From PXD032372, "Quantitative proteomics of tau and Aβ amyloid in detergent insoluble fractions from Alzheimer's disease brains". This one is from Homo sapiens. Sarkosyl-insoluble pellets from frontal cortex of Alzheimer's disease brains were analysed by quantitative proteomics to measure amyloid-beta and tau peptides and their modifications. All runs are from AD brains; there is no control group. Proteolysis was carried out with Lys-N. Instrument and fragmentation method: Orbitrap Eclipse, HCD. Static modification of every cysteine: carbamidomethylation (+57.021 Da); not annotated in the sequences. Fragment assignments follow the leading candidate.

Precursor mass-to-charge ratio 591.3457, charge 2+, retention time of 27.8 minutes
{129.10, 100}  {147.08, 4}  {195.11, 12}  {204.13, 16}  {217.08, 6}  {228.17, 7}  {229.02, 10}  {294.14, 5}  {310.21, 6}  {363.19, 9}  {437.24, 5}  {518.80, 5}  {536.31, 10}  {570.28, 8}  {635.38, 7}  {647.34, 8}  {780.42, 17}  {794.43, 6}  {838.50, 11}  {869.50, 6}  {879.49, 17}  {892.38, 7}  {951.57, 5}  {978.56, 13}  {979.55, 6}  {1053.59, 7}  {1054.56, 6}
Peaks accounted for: y(2) (204.13), y(8) (838.50), y(10) (1053.59), b(5) (570.28), b(7) (780.42), b(8) (879.49), b(9) (978.56), int. PLV (310.21)
ID: KSQPEPLVVKG
Estimated confidence: high, 99%
Modifications: none
Molecular formula: C53H92N14O16
Theoretical neutral mass: 1180.6816 Da
Share of listed intensity explained: 30%
Protein match: Methanethiol oxidase (SELENBP1, Q13228)
Location: 370-380
Species: Homo sapiens
Precursor neutral mass: 1180.677 Da